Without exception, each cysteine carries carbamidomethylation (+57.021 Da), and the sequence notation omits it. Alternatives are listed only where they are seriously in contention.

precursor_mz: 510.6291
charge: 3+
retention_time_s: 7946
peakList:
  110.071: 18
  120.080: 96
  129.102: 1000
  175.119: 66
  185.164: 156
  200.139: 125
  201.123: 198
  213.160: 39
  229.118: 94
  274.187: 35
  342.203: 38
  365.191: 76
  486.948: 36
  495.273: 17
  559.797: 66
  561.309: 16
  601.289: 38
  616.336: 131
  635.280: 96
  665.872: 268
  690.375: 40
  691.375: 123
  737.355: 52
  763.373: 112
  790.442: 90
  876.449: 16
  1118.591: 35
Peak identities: 129.102 y1-H2O, 200.139 b2, 342.203 int VIE, 486.948 y13^3, 495.273 y9^2, 559.797 y10^2, 616.336 y11^2, 635.280 y6, 665.872 y12^2, 763.373 y7, 876.449 y8, 1118.591 y10
Suggested sequence: AKVIELIKNEMGGK
Certainty: secure
Other possibilities: -
Modifications: none
Formula: C67H120N18O20S
Theoretical neutral mass: 1528.8647 Da
Precursor error: +0.5 ppm
Backbone bonds with an ion: 8 of 13
Protein: Enoyl-[acyl-carrier-protein] reductase [NADH] (fabV, Q88E33)
Protein positions: 120-133
Stretches of unproven order: N9-K14

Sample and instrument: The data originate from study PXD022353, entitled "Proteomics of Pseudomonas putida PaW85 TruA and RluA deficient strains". Organism: Pseudomonas putida KT2440. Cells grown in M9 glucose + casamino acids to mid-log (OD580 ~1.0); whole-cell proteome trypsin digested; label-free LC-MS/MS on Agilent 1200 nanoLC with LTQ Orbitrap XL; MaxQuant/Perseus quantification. Recorded for this sample: strain: PaW85 (KT2440 isogenic); material: whole cells; genotype: rluA deletion; medium: M9 glucose + casamino acids; time: mid-log phase. Peptides were generated by digestion with trypsin. Mass spectrometer used: LTQ Orbitrap XL.